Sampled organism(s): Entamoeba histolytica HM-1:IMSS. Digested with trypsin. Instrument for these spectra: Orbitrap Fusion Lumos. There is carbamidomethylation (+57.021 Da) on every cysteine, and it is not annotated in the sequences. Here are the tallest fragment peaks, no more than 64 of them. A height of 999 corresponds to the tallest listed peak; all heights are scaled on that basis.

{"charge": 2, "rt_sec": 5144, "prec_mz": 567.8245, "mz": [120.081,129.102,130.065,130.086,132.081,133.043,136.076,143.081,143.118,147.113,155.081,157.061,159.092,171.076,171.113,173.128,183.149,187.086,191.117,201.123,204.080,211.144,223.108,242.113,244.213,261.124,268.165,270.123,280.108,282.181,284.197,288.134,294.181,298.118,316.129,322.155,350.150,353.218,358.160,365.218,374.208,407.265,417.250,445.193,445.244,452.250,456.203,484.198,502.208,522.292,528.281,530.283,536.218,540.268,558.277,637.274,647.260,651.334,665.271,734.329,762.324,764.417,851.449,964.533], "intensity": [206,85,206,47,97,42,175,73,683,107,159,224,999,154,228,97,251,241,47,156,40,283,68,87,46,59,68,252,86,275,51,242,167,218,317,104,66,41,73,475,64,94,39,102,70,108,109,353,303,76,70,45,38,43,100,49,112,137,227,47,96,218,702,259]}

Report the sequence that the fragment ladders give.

The precursor is at m/z 567.8245, its charge is 2+, and its neutral mass is 1133.634 Da.

The y ladder begins at 19.018 (water plus a proton) and is read from the C-terminus:
y1 147.113: +128.095 = K
y2 294.181: +147.068 = F
y3 407.265: +113.084 = L/I
y4 522.292: +115.027 = D
y5 651.334: +129.042 = E
y6 764.417: +113.083 = L/I
y7 851.449: +87.032 = S
y8 964.533: +113.084 = L/I
Last y ion to whole peptide (MH+): 170.11 = a mass that would fit A + V, or G + L/I

b ions in order from the N-terminus, measured from a proton (1.007):
b2 171.113: +170.106 = a mass that would fit A + V, or G + L/I
b3 284.197: +113.084 = L/I

Sequence with mass gaps: {170.106}LSLEDLFK. Read L as L or I.

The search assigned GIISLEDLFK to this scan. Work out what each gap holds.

Gap 170.106 -> GI (170.106)
Its calculated mass is 1133.633 Da, and the precursor gives 1133.634.

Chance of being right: 0.99
Peak annotations:
851.449	y7
143.118	a2
964.533	y8
171.113	b2
764.417	y6
120.081	imm(F)
294.181	y2
651.334	y5
147.113	y1
445.193	int. SLED
407.265	y3
129.102	y1-H2O
522.292	y4
358.160	int. LED
284.197	b3
130.086	y1-NH3
353.218	b4-H2O